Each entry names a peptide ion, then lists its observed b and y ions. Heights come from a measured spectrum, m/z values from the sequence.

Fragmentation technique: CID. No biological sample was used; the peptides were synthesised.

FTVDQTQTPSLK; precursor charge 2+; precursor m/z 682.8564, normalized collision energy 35
(249.123 | 9) <b2>
(260.197 | 3) <y2>
(347.229 | 5) <y3>
(348.192 | 2) <b3>
(444.282 | 100) <y4>
(451.751 | 3) <y8^2>
(463.219 | 16) <b4>
(545.329 | 53) <y5>
(558.798 | 29) <y10^2>
(591.277 | 12) <b5>
(673.388 | 93) <y6>
(692.325 | 4) <b6>
(774.436 | 53) <y7>
(820.384 | 14) <b7>
(902.494 | 29) <y8>
(921.431 | 26) <b8>
(1017.521 | 69) <y9>
(1018.484 | 29) <b9>
(1105.516 | 1) <b10>
(1116.589 | 34) <y10>
(1217.637 | 2) <y11>
(1218.600 | 11) <b11>

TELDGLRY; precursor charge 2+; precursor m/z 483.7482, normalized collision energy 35
(182.081 | 39) <y1>
(231.098 | 56) <b2>
(338.182 | 14) <y2>
(344.182 | 10) <b3>
(368.703 | 4) <y6^2>
(393.211 | 29) <b7^2>
(451.266 | 4) <y3>
(459.209 | 10) <b4>
(508.288 | 22) <y4>
(623.315 | 38) <y5>
(629.314 | 3) <b6>
(736.399 | 100) <y6>
(785.415 | 49) <b7>
(865.441 | 1) <y7>

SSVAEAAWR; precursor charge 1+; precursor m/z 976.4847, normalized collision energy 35
(345.177 | 2) <b4>
(361.198 | 5) <y2>
(432.235 | 7) <y3>
(474.219 | 2) <b5>
(503.272 | 100) <y4>
(545.257 | 6) <b6>
(616.294 | 9) <b7>
(632.315 | 5) <y5>
(703.352 | 7) <y6>
(802.373 | 19) <b8>
(889.453 | 5) <y8>

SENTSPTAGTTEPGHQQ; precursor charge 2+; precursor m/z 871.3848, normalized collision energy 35
(331.125 | 2) <b3>
(412.194 | 4) <y3>
(432.173 | 3) <b4>
(469.215 | 2) <y4>
(519.205 | 11) <b5>
(563.760 | 1) <y11^2>
(566.268 | 100) <y5>
(612.286 | 11) <y12^2>
(616.257 | 1) <b6>
(655.802 | 5) <y13^2>
(695.311 | 12) <y6>
(706.326 | 2) <y14^2>
(717.305 | 4) <b7>
(734.321 | 2) <b15^2>
(763.348 | 17) <y15^2>
(788.342 | 11) <b8>
(796.358 | 15) <y7>
(798.350 | 15) <b16^2>
(827.869 | 3) <y16^2>
(845.364 | 7) <b9>
(897.406 | 8) <y8>
(946.411 | 5) <b10>
(954.428 | 48) <y9>
(1025.465 | 15) <y10>
(1047.459 | 5) <b11>
(1126.512 | 6) <y11>
(1176.501 | 38) <b12>
(1223.565 | 97) <y12>
(1310.597 | 16) <y13>
(1411.645 | 4) <y14>
(1467.635 | 4) <b15>

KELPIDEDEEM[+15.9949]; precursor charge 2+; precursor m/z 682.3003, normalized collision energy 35
(258.145 | 5) <b2>
(295.096 | 6) <y2>
(371.229 | 49) <b3>
(424.138 | 2) <y3>
(468.282 | 2) <b4>
(539.165 | 24) <y4>
(581.366 | 58) <b5>
(599.777 | 4) <b10^2>
(668.208 | 10) <y5>
(696.393 | 16) <b6>
(783.235 | 45) <y6>
(825.435 | 37) <b7>
(896.319 | 2) <y7>
(940.462 | 11) <b8>
(993.372 | 100) <y8>
(1069.505 | 16) <b9>
(1106.456 | 6) <y9>
(1198.547 | 31) <b10>